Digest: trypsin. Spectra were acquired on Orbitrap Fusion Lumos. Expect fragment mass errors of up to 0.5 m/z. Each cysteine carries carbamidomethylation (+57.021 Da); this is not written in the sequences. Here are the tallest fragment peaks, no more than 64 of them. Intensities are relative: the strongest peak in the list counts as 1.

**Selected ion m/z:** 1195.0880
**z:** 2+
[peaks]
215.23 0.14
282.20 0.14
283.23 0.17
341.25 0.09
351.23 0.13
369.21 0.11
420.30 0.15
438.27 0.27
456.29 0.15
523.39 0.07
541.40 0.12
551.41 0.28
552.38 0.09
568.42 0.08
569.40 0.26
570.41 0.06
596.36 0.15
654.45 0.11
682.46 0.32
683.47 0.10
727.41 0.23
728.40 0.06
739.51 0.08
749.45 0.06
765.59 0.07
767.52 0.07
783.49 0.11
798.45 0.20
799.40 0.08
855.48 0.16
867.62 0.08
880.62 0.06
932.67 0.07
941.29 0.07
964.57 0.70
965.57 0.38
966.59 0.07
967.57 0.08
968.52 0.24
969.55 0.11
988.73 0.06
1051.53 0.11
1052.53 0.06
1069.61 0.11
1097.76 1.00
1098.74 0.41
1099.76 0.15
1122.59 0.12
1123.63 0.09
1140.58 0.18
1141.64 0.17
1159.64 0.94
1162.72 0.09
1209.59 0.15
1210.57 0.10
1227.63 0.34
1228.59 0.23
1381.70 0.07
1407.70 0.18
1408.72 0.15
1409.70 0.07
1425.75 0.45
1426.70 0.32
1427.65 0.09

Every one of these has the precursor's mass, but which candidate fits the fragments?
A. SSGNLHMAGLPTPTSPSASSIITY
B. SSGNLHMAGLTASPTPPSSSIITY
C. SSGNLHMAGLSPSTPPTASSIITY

Answer: B (SSGNLHMAGLTASPTPPSSSIITY).

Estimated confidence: 99%
Peak identities: 283.23: y2; 568.42: a6; 596.36: b6 or y5; 683.47: y6; 727.41: b7; 728.40: b7 M+1; 798.45: b8; 799.40: b8 M+1; 855.48: b9; 867.62: y8; 964.57: y9; 965.57: y9 M+1; 968.52: b10; 969.55: b10 M+1; 1051.53: b11-H2O; 1069.61: b11; 1122.59: b12-H2O; 1140.58: b12; 1162.72: y11; 1209.59: b13-H2O; 1227.63: b13; 1228.59: b13 M+1; 1407.70: b15-H2O; 1425.75: b15; 1426.70: b15 M+1